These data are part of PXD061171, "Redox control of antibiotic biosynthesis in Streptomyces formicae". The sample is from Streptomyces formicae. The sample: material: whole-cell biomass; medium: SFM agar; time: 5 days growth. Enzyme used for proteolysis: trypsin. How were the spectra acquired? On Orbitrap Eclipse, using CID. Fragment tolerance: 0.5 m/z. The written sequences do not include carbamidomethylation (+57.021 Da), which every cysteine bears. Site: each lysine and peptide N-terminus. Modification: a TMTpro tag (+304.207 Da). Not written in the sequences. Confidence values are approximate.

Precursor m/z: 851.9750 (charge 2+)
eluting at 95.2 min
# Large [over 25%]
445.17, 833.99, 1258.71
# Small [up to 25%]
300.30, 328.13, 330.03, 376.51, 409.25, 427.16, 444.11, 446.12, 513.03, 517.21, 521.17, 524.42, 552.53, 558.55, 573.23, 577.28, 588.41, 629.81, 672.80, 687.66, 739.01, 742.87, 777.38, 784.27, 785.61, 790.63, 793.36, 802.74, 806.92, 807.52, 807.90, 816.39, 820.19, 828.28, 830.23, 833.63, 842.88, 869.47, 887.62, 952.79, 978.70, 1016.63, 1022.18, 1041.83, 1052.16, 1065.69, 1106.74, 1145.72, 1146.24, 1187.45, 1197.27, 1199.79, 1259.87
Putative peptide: LVAEGLEELPETV
Estimated confidence: 99%
Competing matches: -
Chemical formula: C70[13C]7H128N14[15N]2O26
Theoretical neutral mass: 1701.9361 Da
Error: -0.4 ppm
Cleavages seen: 5 of 12
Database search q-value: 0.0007
Neutral mass: 1701.935 Da
Peaks accounted for: b9 1258.71, y4 445.17, b9 iso1 1259.87, b8 1145.72, y5 558.55, b7 1016.63, b6 887.62, y4-H2O 427.16, b2 517.21, y4 iso1 446.12